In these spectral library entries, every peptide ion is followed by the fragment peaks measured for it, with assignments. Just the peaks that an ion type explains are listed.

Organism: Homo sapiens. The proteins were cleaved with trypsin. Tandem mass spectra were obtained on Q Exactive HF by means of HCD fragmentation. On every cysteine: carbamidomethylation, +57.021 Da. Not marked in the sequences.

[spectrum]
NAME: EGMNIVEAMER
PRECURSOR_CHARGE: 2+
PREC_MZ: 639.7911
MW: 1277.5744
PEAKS
'104.05','32' <imm. M>|'175.12','40' <y1>|'187.07','25' <b2>
'300.10','23' <b3-H2O>|'414.14','23' <b4-H2O>|'506.24','27' <y4>
'527.23','24' <b5-H2O>|'635.28','66' <y5>|'734.35','100' <y6>
'847.43','28' <y7>|'961.47','28' <y8>
Certainty: 0.90

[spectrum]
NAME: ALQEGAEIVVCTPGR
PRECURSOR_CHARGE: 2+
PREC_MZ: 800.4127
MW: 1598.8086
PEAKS
'101.07','100' <imm. Q>|'157.13','52' <a2>|'175.12','50' <y1>
'185.13','50' <b2>|'258.11','49' <int. EGA>|'329.19','52' <y3>
'590.27','51' <y5>|'689.34','79' <y6>|'788.40','91' <y7>
'901.49','55' <y8>|'1030.54','53' <y9>|'1158.59','65' <y11>
Certainty: 0.99